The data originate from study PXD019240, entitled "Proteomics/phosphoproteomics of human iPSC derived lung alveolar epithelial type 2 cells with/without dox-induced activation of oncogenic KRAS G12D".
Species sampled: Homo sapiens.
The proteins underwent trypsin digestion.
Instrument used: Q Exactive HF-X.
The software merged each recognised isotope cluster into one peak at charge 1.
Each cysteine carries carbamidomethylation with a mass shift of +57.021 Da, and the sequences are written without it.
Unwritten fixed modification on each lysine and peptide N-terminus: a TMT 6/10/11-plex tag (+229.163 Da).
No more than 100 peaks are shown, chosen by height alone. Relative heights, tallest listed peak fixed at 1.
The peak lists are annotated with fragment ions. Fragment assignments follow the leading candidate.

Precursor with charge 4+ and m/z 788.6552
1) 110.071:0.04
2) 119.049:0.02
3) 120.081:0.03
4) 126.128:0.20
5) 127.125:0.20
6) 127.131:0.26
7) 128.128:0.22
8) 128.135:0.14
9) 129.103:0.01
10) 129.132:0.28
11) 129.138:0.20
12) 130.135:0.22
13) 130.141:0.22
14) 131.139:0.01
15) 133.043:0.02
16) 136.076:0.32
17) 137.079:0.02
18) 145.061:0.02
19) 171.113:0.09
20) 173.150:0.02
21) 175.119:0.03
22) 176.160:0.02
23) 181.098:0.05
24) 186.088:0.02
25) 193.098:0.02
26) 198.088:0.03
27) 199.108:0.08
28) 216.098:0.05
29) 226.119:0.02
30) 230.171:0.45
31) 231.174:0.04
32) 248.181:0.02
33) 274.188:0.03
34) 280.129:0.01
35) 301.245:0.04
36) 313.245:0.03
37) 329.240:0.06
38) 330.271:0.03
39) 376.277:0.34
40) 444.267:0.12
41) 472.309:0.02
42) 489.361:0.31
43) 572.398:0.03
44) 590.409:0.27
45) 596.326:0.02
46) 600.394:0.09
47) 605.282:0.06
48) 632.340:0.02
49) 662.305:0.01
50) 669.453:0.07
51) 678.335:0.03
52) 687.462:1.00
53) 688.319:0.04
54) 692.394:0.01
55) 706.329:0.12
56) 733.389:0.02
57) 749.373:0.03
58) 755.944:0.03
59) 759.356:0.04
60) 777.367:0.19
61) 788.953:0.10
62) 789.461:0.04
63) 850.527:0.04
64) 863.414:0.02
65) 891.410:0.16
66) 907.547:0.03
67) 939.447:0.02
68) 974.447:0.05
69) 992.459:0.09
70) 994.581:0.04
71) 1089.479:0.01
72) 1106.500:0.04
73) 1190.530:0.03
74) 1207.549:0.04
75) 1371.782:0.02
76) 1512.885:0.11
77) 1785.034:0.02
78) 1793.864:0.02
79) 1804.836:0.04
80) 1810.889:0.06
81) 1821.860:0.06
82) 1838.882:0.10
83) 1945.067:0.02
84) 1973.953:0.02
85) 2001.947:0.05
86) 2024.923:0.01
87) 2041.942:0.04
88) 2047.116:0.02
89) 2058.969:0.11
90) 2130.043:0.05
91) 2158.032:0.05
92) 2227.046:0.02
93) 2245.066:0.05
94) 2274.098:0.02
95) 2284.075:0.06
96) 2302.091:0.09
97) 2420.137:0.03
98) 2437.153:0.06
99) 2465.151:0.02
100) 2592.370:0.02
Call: no peptide assigned
Precursor neutral mass: 3150.592 Da